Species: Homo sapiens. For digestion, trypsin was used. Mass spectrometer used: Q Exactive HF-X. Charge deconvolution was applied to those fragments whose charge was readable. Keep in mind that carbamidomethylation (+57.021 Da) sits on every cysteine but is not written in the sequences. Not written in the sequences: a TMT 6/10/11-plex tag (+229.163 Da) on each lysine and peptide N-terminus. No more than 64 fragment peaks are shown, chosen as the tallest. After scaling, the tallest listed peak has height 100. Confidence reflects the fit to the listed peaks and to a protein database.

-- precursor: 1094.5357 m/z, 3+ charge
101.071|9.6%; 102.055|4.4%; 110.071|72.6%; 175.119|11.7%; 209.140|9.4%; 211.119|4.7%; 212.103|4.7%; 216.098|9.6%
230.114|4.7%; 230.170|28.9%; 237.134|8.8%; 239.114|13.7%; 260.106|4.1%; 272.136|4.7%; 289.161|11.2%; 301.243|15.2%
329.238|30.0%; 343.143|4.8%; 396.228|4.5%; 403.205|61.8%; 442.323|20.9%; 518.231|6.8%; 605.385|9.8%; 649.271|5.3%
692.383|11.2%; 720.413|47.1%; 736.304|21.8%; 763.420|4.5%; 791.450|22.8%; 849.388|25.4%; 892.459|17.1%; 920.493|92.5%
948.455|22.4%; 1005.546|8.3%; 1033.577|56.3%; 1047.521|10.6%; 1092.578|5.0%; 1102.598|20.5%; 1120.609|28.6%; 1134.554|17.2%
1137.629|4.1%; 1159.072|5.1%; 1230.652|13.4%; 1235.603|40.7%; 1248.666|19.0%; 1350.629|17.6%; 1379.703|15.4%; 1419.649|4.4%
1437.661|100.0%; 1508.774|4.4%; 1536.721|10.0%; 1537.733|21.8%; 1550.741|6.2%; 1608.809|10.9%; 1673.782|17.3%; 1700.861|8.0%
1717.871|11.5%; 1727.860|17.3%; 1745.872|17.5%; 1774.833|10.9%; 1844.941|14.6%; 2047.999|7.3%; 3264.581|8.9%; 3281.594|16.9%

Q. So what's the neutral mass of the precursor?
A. That works out to 3280.585 Da: (m/z − 1.00728) × 3.

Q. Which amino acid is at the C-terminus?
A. Arginine, R.

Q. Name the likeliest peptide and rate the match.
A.
- VLYDAELSQMQTHVSDTSVVLSMDNNR - 99%

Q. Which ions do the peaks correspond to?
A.
y1 +R	175.119
y2 +N	289.161
y3 +N	403.205
y4 +D	518.231
y5 +M	649.271
y6 +S	736.304
y7 +L	849.388
y8 +V	948.455
y9 +V	1047.521
y10 +S	1134.554
y11 +T	1235.603
y12 +D	1350.629
y13 +S	1437.661
y14 +V	1536.721
y15 +H	1673.782
y16 +T	1774.833
b1 +V	329.238
b2 +L	442.323
b3 +Y	605.385
b4 +D	720.413
b5 +A	791.450
b6 +E	920.493
b7 +L	1033.577
b8 +S	1120.609
b9 +Q	1248.666
b10 +M	1379.703
b12 +QT	1608.809
b13 +H	1745.872
b14 +V	1844.941
y2-NH3	272.136
y13-H2O	1419.649
b8-H2O	1102.598
b9-H2O	1230.652
b13-H2O	1727.860
b19-NH3²⁺	1159.072
a1	301.243
a13	1717.871
precursor	3281.594
internal HV-CO	209.140
internal TH-CO	211.119
internal QT-H2O	212.103
internal SQ	216.098
internal QT	230.114
internal HV	237.134
internal TH	239.114
internal QM	260.106
imm. Q	101.071
imm. E	102.055
imm. H	110.071
tag ion	230.170

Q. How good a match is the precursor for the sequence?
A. Calc. m/z 1094.5375, error -1.6 ppm.

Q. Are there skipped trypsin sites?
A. No.